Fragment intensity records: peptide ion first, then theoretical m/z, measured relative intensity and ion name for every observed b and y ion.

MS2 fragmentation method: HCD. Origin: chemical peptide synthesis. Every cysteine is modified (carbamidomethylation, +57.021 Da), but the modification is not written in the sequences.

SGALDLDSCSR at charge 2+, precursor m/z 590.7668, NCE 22
852.3516 -> 100 (y7)
216.0979 -> 81 (b3)
624.2406 -> 78 (y5)
737.3246 -> 52 (y6)
444.2089 -> 43 (b5)
329.1819 -> 39 (b4)
509.2137 -> 30 (y4)
483.2215 -> 29 (y8++)
965.4357 -> 24 (y8)
557.2930 -> 21 (b6)
518.7401 -> 18 (y9++)
145.0608 -> 13 (b2)
672.3199 -> 10 (b7)
422.1816 -> 8 (y3)
262.1510 -> 6 (y2)
547.2507 -> 5 (y10++)
175.1190 -> 4 (y1)
759.3519 -> 2 (b8)
1036.4728 -> 2 (y9)

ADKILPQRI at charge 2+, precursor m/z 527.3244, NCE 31
513.3143 -> 100 (y4)
626.3984 -> 92 (y5)
739.4825 -> 58 (y6)
428.2504 -> 39 (b4)
434.2924 -> 13 (y7++)
541.3344 -> 13 (b5)
315.1663 -> 12 (b3)
867.5775 -> 7 (y7)
491.8058 -> 4 (y8++)
461.7771 -> 3 (b8++)
187.0713 -> 2 (b2)
288.2030 -> 2 (y2)
416.2616 -> 2 (y3)
132.1019 -> 1 (y1)

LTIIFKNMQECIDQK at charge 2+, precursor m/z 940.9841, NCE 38
215.1390 -> 100 (b2)
328.2231 -> 44 (b3)
390.1983 -> 36 (y3)
275.1714 -> 32 (y2)
147.1128 -> 29 (y1)
663.3130 -> 29 (y5)
1051.4547 -> 22 (y8)
792.3557 -> 20 (y6)
503.2824 -> 19 (y4)
1165.4977 -> 17 (y9)
1293.5925 -> 15 (y10)
1440.6610 -> 14 (y11)
441.3072 -> 12 (b4)